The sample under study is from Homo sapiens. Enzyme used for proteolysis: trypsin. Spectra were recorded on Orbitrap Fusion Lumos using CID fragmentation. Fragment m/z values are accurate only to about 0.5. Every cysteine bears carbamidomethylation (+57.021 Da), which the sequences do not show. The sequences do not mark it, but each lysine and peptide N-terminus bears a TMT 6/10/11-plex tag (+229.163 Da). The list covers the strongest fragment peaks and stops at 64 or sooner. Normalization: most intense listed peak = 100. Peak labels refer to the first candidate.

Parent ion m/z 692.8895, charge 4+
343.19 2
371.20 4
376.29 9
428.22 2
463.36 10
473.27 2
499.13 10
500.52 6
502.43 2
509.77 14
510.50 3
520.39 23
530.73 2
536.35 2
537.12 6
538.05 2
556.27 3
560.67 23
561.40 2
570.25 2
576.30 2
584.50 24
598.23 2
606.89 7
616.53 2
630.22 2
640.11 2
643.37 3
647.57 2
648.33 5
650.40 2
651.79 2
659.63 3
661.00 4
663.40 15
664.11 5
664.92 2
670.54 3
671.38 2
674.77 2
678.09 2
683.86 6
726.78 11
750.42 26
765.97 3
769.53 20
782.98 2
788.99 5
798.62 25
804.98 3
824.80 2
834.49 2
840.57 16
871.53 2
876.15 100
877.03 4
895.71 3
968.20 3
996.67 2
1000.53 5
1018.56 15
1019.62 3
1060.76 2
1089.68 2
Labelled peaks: 376.29 y1 +K, 463.36 y2 +S, 520.39 y3 +G, 648.33 y5 +GA, 834.49 y7 +GE, 1018.56 y9 +PS, 509.77 y9^2+, 473.27 b5^2+, 606.89 b8^2+ +GPL, 663.40 b9^2+ +L, 804.98 b12^2+ +GPE, 840.57 b13^2+ +A, 876.15 b14^2+ +A, 996.67 b17^2+ +PSG, 1000.53 y9-18, 798.62 b4-18, 1019.62 y9 M+1
Best candidate: KASAEGPLLGPEAAPSGEGAGSK
Probability: 99%
Could also be: n/a
Formula: C112[13C]12H205N28[15N]3O39
Calculated monoisotopic mass: 2767.5325 Da
Precursor mass error: -1.3 ppm
Intensity explained: 54%
Bonds covered: 12 of 22
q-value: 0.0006
Source protein: Protein cholesin (CHLSN, Q9BRJ6)
Residues whose order the peaks leave open: K1-E5, G6-L8, G10-E12, P15-S16, G19-A20